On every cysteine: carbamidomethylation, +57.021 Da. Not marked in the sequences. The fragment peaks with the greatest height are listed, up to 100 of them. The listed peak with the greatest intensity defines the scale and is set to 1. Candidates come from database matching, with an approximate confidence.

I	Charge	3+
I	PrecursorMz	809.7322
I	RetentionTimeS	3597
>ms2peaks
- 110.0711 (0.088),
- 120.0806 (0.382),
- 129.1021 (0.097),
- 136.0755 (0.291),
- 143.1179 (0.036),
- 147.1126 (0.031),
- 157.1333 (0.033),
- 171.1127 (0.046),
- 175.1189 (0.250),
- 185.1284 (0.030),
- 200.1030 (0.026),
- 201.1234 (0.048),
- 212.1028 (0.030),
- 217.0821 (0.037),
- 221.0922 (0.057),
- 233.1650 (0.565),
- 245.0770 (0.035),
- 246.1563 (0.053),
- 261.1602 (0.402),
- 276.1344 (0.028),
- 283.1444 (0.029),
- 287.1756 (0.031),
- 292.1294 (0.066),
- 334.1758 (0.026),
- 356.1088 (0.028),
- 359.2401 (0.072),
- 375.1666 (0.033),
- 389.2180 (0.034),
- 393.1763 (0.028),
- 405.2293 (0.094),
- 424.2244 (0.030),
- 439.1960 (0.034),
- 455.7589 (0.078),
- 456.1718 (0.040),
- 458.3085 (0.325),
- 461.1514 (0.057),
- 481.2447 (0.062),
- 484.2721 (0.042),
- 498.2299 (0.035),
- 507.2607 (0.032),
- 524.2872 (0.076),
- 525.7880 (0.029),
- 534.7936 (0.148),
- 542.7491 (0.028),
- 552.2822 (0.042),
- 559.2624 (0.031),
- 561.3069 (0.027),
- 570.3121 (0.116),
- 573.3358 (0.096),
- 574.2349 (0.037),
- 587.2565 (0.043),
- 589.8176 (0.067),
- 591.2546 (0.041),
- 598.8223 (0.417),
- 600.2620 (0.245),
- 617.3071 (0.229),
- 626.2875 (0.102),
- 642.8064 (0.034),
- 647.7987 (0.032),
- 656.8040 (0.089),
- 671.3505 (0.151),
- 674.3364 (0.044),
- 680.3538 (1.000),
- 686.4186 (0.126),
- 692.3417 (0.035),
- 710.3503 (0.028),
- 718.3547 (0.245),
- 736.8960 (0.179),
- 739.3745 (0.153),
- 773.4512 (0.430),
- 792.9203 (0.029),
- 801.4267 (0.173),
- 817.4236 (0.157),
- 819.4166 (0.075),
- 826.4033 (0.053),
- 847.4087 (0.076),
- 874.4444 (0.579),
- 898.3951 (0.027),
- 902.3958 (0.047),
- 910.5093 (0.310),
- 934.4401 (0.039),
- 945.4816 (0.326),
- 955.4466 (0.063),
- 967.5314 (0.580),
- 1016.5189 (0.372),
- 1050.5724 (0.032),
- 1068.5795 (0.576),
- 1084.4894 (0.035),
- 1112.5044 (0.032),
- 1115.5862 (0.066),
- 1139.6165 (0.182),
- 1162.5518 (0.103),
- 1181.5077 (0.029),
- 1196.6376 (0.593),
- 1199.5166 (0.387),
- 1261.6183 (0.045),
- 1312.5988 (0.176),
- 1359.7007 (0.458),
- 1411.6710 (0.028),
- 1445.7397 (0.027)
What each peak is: 175.1189: y_1; 405.2293: y_3; 617.3071: y_5; 718.3547: y_6; 817.4236: y_7; 874.4444: y_8; 945.4816: y_9; 1016.5189: y_10; 1115.5862: y_11; 498.2299: b_5; 626.2875: b_6; 739.3745: b_7; 826.4033: b_8; 955.4466: b_9; 1084.4894: b_10; 542.7491: b_10 2+; 1199.5166: b_11; 600.2620: b_11 2+; 1312.5988: b_12; 656.8040: b_12 2+; 1411.6710: b_13; 1181.5077: b_11-H2O; 591.2546: b_11-H2O 2+; 647.7987: b_12-H2O 2+; 200.1030: internal AAG; 461.1514: internal SEED; 110.0711: imm(H)
Interpretation: STTHAQLSEEDLVAAGVTPDMVR
Confidence: confident
Molecular formula: C101H167N29O38S | Monoisotopic mass: 2426.1748 Da | Mass error: +0.0 ppm | Intensity explained: 29% | Bonds covered: 16 of 22 | Measured neutral mass: 2426.175 Da | Termini: one end was not made by the enzyme | Order not fixed by the main ion series: S1-A5, P19-D20, M21-V22

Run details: The protein sample was treated with trypsin for digestion. Mass spectrometer: Orbitrap Exploris 480. Fragmentation method: HCD.